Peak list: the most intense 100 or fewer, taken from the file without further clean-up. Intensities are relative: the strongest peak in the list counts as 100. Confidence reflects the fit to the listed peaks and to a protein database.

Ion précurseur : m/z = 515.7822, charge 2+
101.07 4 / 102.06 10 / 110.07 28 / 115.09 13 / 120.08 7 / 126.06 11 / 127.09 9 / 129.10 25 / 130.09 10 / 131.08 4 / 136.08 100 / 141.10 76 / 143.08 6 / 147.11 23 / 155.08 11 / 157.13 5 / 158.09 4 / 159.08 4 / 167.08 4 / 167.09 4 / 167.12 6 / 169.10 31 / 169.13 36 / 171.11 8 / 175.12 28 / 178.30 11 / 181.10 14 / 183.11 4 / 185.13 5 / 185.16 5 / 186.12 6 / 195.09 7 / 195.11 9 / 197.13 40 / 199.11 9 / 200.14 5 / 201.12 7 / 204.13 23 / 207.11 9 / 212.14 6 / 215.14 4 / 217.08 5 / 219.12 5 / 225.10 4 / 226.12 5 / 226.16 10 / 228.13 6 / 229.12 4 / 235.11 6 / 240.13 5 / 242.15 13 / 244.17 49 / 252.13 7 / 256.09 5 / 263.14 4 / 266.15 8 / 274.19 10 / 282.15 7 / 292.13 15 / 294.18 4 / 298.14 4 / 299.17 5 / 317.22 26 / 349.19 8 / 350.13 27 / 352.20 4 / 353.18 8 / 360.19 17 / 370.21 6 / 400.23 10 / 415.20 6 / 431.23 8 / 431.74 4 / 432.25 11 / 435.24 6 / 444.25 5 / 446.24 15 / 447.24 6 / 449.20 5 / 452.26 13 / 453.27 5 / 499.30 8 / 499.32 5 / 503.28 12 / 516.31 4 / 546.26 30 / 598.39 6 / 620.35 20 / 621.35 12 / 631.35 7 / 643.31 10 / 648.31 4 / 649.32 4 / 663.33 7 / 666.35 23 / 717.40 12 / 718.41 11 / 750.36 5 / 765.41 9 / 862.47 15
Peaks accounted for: y1 = 147.11 | y2 = 204.13 | y3 = 317.22 | y4 = 432.25 | y5 = 503.28 | y6 = 666.35 | y7 = 765.41 | y8 = 862.47 | y8²⁺ = 431.74 | b2 = 169.10 | b3 = 266.15 | y1-H2O = 129.10 | y1-NH3 = 130.09 | y2-H2O = 186.12 | y6-NH3 = 649.32 | a2 = 141.10 | int PPV = 294.18 | int YAD = 350.13 | int PVY = 360.19 | int PVYA = 431.23 | int VYAD = 449.20 | int PVYAD = 546.26 | int PPVYAD = 643.31 | Y immonium = 136.08
Assignment: APPVYADLGK (0.99)
Modified residues: none; Monoisotopic mass: 1029.5495 Da; Precursor mass error: +0.3 ppm; Protein's organism: Scylla paramamosain; Neutral mass: 1029.550 Da; Stretches of unproven order: A1-P2

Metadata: The sample analysed here came from Scylla paramamosain. Label-free proteomics of mud crab gills to study responses to low (5 ppt) and high (33 ppt) salinity compared with 25 ppt control, after 6 hours and 10 days of exposure. Three individuals per group were sampled. The protease used was trypsin. The measurements used Orbitrap Fusion Lumos as the mass spectrometer and HCD for fragmentation.